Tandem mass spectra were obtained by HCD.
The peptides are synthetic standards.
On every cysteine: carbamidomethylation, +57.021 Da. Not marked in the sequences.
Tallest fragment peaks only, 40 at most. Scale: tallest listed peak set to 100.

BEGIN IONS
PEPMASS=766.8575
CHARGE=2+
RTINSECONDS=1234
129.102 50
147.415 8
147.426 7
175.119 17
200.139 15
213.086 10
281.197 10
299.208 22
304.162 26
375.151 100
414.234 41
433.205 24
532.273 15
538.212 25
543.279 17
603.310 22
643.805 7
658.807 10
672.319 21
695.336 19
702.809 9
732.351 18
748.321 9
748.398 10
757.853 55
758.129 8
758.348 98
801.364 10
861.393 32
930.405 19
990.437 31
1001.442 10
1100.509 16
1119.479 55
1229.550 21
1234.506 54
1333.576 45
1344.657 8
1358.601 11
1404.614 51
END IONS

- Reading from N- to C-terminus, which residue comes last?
  Arginine, written R.

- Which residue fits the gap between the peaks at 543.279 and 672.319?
  Observed difference: 129.040. Matching residue: glutamate (E). Residue mass: 129.043.

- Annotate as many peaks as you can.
  y1 175.119
b2 200.139
b3-H2O 281.197
b3 299.208
y2 304.162
b4 414.234
y3 433.205
y4 532.273
b5 543.279
y5 603.310
b6 672.319
y12++ 702.809
y6 732.351
p-H2O++ 757.853
p-NH3++ 758.348
b7 801.364
y7 861.393
b8 930.405
y8 990.437
b9 1001.442
b10 1100.509
y9 1119.479
b11 1229.550
y10 1234.506
y11 1333.576
b12 1358.601
y12 1404.614

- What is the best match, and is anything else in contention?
  KAVDEEEEAVEER - 0.99

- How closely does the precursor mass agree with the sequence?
  The calculated m/z is 766.8574, so the error is +0.2 ppm.